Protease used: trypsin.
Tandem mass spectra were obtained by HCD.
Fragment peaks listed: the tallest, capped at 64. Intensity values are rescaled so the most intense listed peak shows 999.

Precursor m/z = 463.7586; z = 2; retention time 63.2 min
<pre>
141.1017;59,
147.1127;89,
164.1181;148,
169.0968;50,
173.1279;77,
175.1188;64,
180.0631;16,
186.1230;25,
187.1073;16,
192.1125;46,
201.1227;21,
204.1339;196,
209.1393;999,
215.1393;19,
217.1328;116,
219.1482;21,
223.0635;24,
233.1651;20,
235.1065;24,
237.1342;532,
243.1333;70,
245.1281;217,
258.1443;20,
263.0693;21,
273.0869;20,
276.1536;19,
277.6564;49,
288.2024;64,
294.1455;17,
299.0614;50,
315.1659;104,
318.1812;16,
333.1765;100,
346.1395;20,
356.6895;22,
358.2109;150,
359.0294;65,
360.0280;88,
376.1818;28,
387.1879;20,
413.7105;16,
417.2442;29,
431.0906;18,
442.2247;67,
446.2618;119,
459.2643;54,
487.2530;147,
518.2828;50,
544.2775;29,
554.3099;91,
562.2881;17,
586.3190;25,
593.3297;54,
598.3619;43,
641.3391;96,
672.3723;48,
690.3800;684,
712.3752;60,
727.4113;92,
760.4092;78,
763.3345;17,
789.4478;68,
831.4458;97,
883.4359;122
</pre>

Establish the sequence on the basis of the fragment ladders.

Precursor m/z 463.7586, charge 2+, neutral mass 925.503 Da.

We read the y series from the C-terminus, starting from water plus a proton (19.018):
y1 147.1127: +128.0949 = K
y2 204.1339: +57.0212 = G
y3 333.1765: +129.0426 = E
y4 446.2618: +113.0853 = L/I
y5 593.3297: +147.0679 = F
y6 690.3800: +97.0503 = P
y7 789.4478: +99.0678 = V
What is left from the last y ion to MH+: 137.06 = H

Match: HVPFLEGK, calculated mass 925.502 Da. The mass differences alone cannot distinguish L from I.

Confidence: firm
Annotated peaks:
147.11: y1
204.13: y2
333.18: y3
446.26: y4
593.33: y5
690.38: y6
789.45: y7
237.13: b2
186.12: y2-H2O
187.11: y2-NH3
315.17: y3-H2O
672.37: y6-H2O
209.14: a2
215.14: int LE-CO
217.13: int PF-CO
243.13: int LE
245.13: int PF
358.21: int PFL
487.25: int PFLE
544.28: int PFLEG